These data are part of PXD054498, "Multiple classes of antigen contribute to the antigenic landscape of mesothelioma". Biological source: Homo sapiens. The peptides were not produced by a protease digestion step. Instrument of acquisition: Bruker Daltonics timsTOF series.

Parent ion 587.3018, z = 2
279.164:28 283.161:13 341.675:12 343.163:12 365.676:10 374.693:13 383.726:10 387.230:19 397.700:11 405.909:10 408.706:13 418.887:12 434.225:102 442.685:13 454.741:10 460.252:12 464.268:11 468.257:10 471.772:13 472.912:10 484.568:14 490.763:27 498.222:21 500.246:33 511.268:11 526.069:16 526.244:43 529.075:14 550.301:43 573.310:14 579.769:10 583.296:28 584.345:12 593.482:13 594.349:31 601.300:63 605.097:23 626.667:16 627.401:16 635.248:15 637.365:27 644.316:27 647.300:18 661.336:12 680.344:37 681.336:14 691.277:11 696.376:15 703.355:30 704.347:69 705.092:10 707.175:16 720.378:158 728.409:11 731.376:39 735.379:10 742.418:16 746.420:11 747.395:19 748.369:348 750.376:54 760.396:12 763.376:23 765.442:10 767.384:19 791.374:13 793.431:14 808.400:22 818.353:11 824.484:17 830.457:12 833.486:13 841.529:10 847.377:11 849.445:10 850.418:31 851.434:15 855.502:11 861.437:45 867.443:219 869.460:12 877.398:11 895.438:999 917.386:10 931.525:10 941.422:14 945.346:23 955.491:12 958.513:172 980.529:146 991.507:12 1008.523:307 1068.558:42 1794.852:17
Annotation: 279.164 [y2] | 365.676 [b6-H2O++] | 374.693 [b6++] | 500.246 [b4] | 573.310 [y4] | 583.296 [b5-H2O] | 601.300 [b5] | 720.378 [a6] | 748.369 [b6] | 830.457 [y6] | 867.443 [a7] | 895.438 [b7] | 958.513 [y7] | 980.529 [a8] | 991.507 [b8-NH3] | 1008.523 [b8] | 1068.558 [y8-H2O]
Best match: SQQRTFFLF
How sure: 0.99
Modified residues: none | Formula: C56H80N14O14 | Mass error: -7.5 ppm | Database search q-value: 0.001 | Neutral mass: 1172.589 Da | Order taken from the database: S1-Q2